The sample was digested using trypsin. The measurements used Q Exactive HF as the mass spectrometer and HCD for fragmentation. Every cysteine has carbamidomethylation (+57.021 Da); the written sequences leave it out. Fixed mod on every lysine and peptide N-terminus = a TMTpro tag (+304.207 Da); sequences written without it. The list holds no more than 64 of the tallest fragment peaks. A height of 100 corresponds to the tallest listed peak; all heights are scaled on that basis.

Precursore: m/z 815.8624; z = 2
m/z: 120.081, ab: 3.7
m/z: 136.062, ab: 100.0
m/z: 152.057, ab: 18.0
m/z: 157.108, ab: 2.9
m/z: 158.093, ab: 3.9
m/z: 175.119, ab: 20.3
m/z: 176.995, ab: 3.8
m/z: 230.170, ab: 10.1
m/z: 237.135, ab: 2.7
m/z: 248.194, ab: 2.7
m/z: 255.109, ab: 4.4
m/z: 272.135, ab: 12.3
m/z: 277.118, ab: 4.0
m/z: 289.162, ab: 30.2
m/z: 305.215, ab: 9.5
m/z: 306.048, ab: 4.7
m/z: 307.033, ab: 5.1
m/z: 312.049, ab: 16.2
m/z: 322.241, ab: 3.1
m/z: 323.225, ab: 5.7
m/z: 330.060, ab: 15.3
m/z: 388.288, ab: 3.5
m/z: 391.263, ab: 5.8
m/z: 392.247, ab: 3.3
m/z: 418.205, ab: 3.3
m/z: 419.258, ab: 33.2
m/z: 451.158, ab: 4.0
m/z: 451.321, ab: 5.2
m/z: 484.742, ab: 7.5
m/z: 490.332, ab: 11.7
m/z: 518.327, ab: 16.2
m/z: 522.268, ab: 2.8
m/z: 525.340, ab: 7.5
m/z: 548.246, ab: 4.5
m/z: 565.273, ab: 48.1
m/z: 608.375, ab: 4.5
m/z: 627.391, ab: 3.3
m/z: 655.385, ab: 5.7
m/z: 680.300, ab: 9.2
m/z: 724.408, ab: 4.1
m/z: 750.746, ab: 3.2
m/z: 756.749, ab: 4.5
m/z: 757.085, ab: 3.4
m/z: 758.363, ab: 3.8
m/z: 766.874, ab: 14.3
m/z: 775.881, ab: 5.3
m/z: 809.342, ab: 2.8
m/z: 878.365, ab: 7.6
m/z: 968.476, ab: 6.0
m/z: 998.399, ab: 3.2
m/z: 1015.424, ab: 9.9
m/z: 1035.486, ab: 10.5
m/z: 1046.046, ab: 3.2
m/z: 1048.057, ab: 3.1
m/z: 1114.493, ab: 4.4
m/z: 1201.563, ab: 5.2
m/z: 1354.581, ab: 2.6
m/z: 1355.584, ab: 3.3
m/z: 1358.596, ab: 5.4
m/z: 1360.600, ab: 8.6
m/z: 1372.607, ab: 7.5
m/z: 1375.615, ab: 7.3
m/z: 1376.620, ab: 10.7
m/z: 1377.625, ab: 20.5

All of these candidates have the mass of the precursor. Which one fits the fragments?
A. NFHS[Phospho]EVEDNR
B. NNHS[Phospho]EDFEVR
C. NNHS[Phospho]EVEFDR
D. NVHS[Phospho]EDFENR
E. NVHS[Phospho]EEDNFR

NVHS[Phospho]EDFENR (D).

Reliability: firm, 99%
Peak labels:
120.081: F immonium
157.108: y1-H2O
158.093: y1-NH3
175.119: y1
237.135: int VH
272.135: y2-NH3
277.118: int FE
289.162: y2
305.215: intact tag
391.263: a1
418.205: y3
419.258: b1
484.742: b6-H3PO4^2
490.332: a2
518.327: b2
548.246: y4-NH3
565.273: y4
627.391: a3
655.385: b3
680.300: y5
724.408: b4-H3PO4
766.874: precursor-H3PO4^2
809.342: y6
878.365: y7-H3PO4
968.476: b6-H3PO4
1015.424: y8-H3PO4
1114.493: y9-H3PO4